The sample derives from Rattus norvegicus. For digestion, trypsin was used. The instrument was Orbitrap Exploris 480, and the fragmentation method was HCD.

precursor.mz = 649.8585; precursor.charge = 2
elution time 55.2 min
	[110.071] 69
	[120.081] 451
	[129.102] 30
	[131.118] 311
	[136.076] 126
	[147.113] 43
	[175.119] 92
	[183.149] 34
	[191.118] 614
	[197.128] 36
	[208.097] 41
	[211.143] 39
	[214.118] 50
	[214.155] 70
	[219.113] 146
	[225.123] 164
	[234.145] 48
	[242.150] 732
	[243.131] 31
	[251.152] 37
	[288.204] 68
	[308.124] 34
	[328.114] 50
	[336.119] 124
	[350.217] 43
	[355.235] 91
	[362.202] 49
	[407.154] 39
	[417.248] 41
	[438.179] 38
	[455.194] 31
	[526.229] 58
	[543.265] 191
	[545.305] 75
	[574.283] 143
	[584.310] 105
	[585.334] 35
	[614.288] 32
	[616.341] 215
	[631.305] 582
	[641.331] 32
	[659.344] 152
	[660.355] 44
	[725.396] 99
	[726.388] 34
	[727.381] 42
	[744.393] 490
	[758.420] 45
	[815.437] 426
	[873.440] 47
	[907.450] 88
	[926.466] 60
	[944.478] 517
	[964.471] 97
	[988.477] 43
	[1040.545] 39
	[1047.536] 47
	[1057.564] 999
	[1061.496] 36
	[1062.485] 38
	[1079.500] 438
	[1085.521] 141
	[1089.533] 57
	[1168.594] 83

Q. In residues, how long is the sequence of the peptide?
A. A total of 11 residues.

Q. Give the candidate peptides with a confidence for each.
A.
1. LQLEAQAQELR: secure

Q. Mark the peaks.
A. 175.119 [y1] | 288.204 [y2] | 417.248 [y3] | 545.305 [y4] | 616.341 [y5] | 744.393 [y6] | 815.437 [y7] | 944.478 [y8] | 1057.564 [y9] | 242.150 [b2] | 355.235 [b3] | 726.388 [y6-H2O] | 926.466 [y8-H2O] | 1040.545 [y9-NH3] | 1168.594 [y10-NH3] | 584.310 [y10-H2O(2+)] | 225.123 [b2-NH3] | 214.155 [a2]

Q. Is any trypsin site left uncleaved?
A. None present.

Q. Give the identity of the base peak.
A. The signal at m/z 1057.564 corresponds to y9, namely the last 9 residues (LEAQAQELR), charge 1+.

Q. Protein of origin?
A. Small ribosomal subunit protein mS26 (Mrps26, Q9EPJ3), residues 124 to 134.

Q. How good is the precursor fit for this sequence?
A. m/z (calc) = 649.8568; error = +2.6 ppm.